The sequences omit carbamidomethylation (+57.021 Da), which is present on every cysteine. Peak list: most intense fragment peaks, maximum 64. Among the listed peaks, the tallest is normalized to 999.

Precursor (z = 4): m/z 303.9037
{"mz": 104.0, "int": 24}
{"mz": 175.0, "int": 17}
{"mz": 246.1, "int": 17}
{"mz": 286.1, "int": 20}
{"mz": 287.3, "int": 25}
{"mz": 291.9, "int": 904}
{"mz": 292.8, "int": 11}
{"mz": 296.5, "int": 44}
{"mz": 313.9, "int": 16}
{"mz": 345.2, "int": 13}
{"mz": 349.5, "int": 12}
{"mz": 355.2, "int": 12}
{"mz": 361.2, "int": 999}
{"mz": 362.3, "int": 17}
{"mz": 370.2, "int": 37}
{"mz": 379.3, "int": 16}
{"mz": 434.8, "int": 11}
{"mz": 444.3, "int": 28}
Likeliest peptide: SGAQFFTLEGR
Confidence: tentative, 55%
Alternatives: other (tentative, 45%)
Fragment matches:
{"mz": 104.0, "int": 24} "?"
{"mz": 175.0, "int": 17} "?"
{"mz": 246.1, "int": 17} "?"
{"mz": 286.1, "int": 20} "?"
{"mz": 287.3, "int": 25} "?"
{"mz": 291.9, "int": 904} "?"
{"mz": 292.8, "int": 11} "?"
{"mz": 296.5, "int": 44} "?"
{"mz": 313.9, "int": 16} "?"
{"mz": 345.2, "int": 13} "?"
{"mz": 349.5, "int": 12} "?"
{"mz": 355.2, "int": 12} "?"
{"mz": 361.2, "int": 999} "y3"
{"mz": 362.3, "int": 17} "y3 isotope"
{"mz": 370.2, "int": 37} "b7^2+"
{"mz": 379.3, "int": 16} "?"
{"mz": 434.8, "int": 11} "?"
{"mz": 444.3, "int": 28} "?"

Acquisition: Species: Mus musculus. Conditions of this sample: strain: CD-1; material: seminal vesicle; health: orchidectomized; treatment: vehicle (corn oil); time: 5 days daily injection, 24 h after last dose. Protein cleavage by trypsin. What were the spectra measured on? LTQ Orbitrap Velos. Expect fragment mass errors of up to 0.5 m/z.